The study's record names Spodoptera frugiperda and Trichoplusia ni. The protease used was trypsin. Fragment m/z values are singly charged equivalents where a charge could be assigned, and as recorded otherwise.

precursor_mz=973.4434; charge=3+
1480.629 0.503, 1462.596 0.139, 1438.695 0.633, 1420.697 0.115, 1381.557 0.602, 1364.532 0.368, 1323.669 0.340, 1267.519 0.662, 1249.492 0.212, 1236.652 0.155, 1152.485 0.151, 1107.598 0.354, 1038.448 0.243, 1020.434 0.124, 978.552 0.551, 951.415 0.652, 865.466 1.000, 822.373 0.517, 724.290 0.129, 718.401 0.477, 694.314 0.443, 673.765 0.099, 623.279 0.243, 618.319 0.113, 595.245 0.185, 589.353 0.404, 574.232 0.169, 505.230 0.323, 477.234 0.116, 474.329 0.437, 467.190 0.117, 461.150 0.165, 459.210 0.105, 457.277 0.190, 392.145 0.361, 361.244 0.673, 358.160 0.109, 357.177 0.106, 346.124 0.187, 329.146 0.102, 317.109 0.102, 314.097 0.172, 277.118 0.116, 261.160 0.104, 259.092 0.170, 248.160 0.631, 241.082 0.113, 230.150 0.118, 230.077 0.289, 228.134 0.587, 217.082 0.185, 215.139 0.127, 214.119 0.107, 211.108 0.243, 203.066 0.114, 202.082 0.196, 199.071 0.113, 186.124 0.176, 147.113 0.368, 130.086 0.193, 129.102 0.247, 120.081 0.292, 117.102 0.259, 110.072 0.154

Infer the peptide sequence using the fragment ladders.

Since the precursor at m/z 973.4434 has charge 3+, its neutral mass is 2917.308 Da.

y series, C-terminal end first, starting from the mass of water plus a proton (19.018):
y1 147.113: +128.095 = K
y2 248.160: +101.047 = T
y3 361.244: +113.084 = L/I
y4 474.329: +113.085 = L/I
y5 589.353: +115.024 = D
y6 718.401: +129.048 = E
y7 865.466: +147.065 = F
y8 978.552: +113.086 = L/I
y9 1107.598: +129.046 = E
y11 1323.669: +216.071 = a gap (could be D + T, or E + S, in either order)
y12 1438.695: +115.026 = D
Gap between the last y ion and the whole peptide (MH+): 1479.62 = an unresolved gap

The b series is read from the N-terminus and starts from a proton (1.007):
b2 228.134: +227.127 = a gap (could be A + R, or L/I + N, or Q + V, in either order)
b3 357.177: +129.043 = E
b5 623.279: +266.102 = a gap (could be E + H, in either order)
b6 694.314: +71.035 = A
b7 822.373: +128.059 = Q
b8 951.415: +129.042 = E
b9 1038.448: +87.033 = S
b10 1152.485: +114.037 = N
b11 1267.519: +115.034 = D
b12 1381.557: +114.038 = N
b13 1480.629: +99.072 = V

Putting the steps together: <gap 227.127>E<gap 266.102>AQESNDNVD<gap 216.071>ELFEDLLTK. This is not a full sequence. Any L could be I.

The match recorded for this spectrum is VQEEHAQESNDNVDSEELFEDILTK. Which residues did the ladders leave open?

227.127 = VQ (calculated 227.127)
266.102 = EH (calculated 266.102)
216.071 = SE (calculated 216.075)
Total: 2917.310 Da calculated, 2917.308 Da from the precursor.

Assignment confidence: confident
Fragment annotation: [(865.466, "y7"), (361.244, "y3"), (1267.519, "b11"), (951.415, "b8"), (1438.695, "y12"), (248.160, "y2"), (1381.557, "b12"), (228.134, "b2"), (978.552, "y8"), (822.373, "b7"), (1480.629, "b13"), (718.401, "y6"), (694.314, "b6"), (474.329, "y4"), (589.353, "y5"), (1364.532, "b12-NH3"), (147.113, "y1"), (392.145, "int FED"), (1107.598, "y9"), (1323.669, "y11"), (505.230, "int LFED"), (120.081, "F immonium"), (230.077, "int ND"), (129.102, "y1-H2O"), (623.279, "b5"), (211.108, "b2-NH3"), (1038.448, "b9"), (202.082, "int SN"), (130.086, "y1-NH3"), (346.124, "int SEE"), (217.082, "int ES"), (186.124, "int NV-CO"), (259.092, "int EE"), (461.150, "int DSEE"), (110.072, "H immonium"), (1152.485, "b10"), (215.139, "int LT"), (1020.434, "b9-H2O"), (230.150, "y2-H2O"), (467.190, "int EEHA"), (277.118, "int FE"), (203.066, "int DS"), (199.071, "int ES-H2O"), (241.082, "int EE-H2O"), (358.160, "int EDI"), (214.119, "int NV"), (357.177, "b3"), (459.210, "int SEEL"), (261.160, "int LF"), (329.146, "int AQE"), (317.109, "int SND")]